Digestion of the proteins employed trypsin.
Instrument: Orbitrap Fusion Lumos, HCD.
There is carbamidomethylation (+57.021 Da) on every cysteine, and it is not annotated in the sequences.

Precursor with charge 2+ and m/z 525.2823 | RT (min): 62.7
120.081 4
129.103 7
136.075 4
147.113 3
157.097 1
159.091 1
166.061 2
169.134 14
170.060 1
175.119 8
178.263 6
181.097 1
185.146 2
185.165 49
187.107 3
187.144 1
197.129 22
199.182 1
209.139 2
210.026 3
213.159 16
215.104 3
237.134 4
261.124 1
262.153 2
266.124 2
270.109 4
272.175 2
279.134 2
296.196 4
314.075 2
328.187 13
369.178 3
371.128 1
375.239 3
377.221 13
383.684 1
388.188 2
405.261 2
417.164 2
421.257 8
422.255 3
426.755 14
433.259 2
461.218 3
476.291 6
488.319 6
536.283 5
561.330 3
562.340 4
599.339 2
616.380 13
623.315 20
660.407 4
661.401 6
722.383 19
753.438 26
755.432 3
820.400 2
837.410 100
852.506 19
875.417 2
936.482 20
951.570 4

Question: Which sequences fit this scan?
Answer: IVDVSDVFR
Confidence: confident

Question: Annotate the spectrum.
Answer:
120.081 F immonium
175.119 y1
185.165 a2
187.107 int VS
213.159 b2
215.104 int VD
328.187 b3
417.164 int DVSD
421.257 y3
536.283 y4
623.315 y5
722.383 y6
837.410 y7
936.482 y8

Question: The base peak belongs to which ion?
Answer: m/z 837.410 is identified as y7, representing the last 7 residues (DVSDVFR), charge 1+.